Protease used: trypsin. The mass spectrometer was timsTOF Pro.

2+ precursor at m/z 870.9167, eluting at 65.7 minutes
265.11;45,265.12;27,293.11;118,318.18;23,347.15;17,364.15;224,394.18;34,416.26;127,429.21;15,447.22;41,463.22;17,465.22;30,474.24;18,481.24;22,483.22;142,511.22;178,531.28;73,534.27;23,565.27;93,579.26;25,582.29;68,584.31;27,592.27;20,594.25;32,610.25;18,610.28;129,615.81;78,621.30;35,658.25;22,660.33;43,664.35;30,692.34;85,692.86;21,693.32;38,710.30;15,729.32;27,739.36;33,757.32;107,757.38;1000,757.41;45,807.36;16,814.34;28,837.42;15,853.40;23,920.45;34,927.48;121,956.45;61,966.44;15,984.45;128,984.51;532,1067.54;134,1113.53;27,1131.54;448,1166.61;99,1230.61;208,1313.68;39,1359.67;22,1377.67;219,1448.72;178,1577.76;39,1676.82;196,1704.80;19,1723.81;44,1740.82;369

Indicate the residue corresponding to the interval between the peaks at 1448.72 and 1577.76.
Peak-to-peak difference 129.04; matches glutamate (E), residue mass 129.04.

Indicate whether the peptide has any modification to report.
Yes (oxidation on M6).

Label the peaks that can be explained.
265.11 is a2, 293.11 is b2, 318.18 is internal-AFV, 364.15 is b3, 394.18 is internal-FVM[Oxidation], 416.26 is y4, 447.22 is internal-EAFV, 465.22 is internal-AFVM[Oxidation], 483.22 is a4, 511.22 is b4, 531.28 is y5, 582.29 is a5, 592.27 is b5-H2O, 610.28 is b5, 615.81 is y12^2, 660.33 is y6, 693.32 is b6-CH4SO, 729.32 is a6, 739.36 is y7-H2O, 757.32 is b6, 757.38 is y7, 807.36 is b8-CH4SO, 814.34 is b7, 920.45 is b9-CH4SO, 927.48 is y9, 956.45 is a9, 966.44 is b9-H2O, 984.45 is b9, 984.51 is y10, 1067.54 is y11-CH4SO, 1113.53 is y11-H2O, 1131.54 is y11, 1166.61 is y12-CH4SO, 1230.61 is y12, 1313.68 is y13-CH4SO, 1359.67 is y13-H2O, 1377.67 is y13, 1448.72 is y14, 1577.76 is y15, 1740.82 is parent

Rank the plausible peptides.
YEAFVM[Oxidation]GGLPEDGLAR (confidence 99%)

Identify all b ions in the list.
b2, b3, b4, b5, b6, b7 and b9.

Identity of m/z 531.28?
The identity of the m/z 531.28 peak is y5: the last 5 residues (DGLAR), charge 1+.

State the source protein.
Vitellogenin-2-like (LOC116055329, A0A8D0ADA5, Sander lucioperca), residues 27 to 42; number of other genes with the same peptide: 6.

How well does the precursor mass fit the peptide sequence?
The deviation from the calculated m/z of 870.9167 is 0.0 ppm.